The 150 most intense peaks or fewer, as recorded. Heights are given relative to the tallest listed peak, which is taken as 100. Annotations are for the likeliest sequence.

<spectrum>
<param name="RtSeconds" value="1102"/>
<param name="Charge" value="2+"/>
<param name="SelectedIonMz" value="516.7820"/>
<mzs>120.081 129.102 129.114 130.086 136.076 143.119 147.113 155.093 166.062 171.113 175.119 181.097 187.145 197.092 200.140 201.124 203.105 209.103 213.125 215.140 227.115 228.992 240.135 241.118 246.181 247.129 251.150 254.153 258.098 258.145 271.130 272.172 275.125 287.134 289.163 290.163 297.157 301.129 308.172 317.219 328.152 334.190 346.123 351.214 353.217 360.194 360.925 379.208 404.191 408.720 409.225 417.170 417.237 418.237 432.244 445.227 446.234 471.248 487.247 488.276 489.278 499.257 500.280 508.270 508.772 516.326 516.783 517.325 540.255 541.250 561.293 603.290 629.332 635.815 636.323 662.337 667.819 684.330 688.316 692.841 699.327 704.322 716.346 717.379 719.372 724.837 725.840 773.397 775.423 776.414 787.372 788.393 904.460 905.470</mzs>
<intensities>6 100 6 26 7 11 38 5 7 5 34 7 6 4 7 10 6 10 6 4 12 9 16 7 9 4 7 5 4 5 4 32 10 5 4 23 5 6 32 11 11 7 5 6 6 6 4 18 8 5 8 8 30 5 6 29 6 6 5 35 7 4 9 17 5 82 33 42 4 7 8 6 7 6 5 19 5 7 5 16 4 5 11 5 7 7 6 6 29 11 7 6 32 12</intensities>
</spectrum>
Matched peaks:
147.113 → y1
246.181 → y2
317.219 → y3
432.244 → y4
561.293 → y5
662.337 → y6
775.423 → y7
904.460 → y8
258.145 → b2
716.346 → b6
129.102 → y1-H2O
130.086 → y1-NH3
379.208 → y7-H2O^2
240.135 → b2-H2O
241.118 → b2-NH3
353.217 → b3-H2O
699.327 → b6-NH3
508.270 → precursor-NH3^2
516.783 → precursor^2
346.123 → internal TED
508.772 → precursor-NH3^2 isotope
905.470 → y8 isotope
Proposed peptide: KEITEDAVK
Confidence in the match: 0.99
PTMs: none | Monoisotopic mass: 1031.5499 Da | Backbone bonds with an ion: 8 of 8 | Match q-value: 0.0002 | Neutral mass: 1031.549 Da | Order not shown by the fragments: none

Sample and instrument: Sample conditions: organism: Metallosphaera javensis; material: whole cells; treatment: none (host monoculture). Proteins were subjected to digestion with trypsin. Fragmentation: HCD; instrument: Orbitrap Exploris 480.